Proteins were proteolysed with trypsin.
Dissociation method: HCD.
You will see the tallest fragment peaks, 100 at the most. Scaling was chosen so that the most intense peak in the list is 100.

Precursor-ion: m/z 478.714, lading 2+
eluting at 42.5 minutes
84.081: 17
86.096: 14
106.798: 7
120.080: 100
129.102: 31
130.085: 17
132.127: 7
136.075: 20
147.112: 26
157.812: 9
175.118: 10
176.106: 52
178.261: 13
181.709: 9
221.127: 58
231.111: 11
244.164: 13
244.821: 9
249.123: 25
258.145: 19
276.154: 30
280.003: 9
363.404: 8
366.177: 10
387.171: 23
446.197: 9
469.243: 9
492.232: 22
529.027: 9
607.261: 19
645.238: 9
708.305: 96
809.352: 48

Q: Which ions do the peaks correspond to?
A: y1 +K 147.112 | y2 +E 276.154 | y4 +SE 492.232 | y5 +D 607.261 | y6 +T 708.305 | y7 +T 809.352 | b2 +FT 249.123 | y1-H2O 129.102 | y1-NH3 130.085 | y2-H2O 258.145 | b2-H2O 231.111 | a2 221.127 | imm. K-NH3 84.081 | imm. F 120.080

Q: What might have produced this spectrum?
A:
1) FTTDSEEK [0.99]